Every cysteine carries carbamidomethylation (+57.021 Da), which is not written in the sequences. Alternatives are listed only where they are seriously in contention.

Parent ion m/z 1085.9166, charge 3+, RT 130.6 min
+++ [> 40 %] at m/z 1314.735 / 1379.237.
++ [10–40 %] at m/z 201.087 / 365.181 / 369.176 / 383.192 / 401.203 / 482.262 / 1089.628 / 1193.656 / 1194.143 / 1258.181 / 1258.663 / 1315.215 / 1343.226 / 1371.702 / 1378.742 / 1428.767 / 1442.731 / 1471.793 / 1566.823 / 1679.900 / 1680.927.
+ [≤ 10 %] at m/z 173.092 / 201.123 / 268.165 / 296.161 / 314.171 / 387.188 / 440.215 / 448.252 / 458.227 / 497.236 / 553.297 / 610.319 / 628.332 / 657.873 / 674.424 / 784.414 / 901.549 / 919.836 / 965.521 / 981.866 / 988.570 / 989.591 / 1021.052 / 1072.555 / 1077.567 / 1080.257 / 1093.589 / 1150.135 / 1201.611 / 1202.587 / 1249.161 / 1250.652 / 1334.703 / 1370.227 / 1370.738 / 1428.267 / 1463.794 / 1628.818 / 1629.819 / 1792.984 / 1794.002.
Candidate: EAISVAGLESLQQHLLHDPQTSGGLLLSVSR
Probability correct: 99%
Formula: C141H235N41O47 | Monoisotopic mass: 3254.7259 Da | Mass error: +0.6 ppm | Bonds covered: 20 of 30
What each peak is:
173.092 a2
201.087 b2
201.123 IS internal
296.161 b3-H2O
314.171 b3
383.192 b4-H2O
387.188 GLES internal
401.203 b4
448.252 y4
458.227 ESLQ internal
482.262 b5-H2O
553.297 b6-H2O
610.319 b7-H2O
628.332 b7
657.873 y13(2+)
674.424 y6
901.549 y9
965.521 y18(2+)
988.570 y10
1021.052 y19-NH3(2+)
1080.257 precursor-NH3(3+)
1089.628 y11
1093.589 y20(2+)
1150.135 y21(2+)
1193.656 y22(2+)
1249.161 y23-H2O(2+)
1258.181 y23(2+)
1314.735 y13
1334.703 y25-NH3(2+)
1343.226 y25(2+)
1370.227 y26-NH3(2+)
1370.738 y26-NH3(2+)+i
1378.742 y26(2+)
1379.237 y26(2+)+i
1428.267 y27(2+)
1428.767 y27(2+)+i
1471.793 y28(2+)
1566.823 y15
1679.900 y16
1792.984 y17
1794.002 y17+i

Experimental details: Conditions of this sample: organism: Bdellovibrio bacteriovorus; material: cells; extract: whole cell extract; method: Q Exactive, HCD, 120 min gradient. Digested with trypsin. Precursor fragmentation: HCD.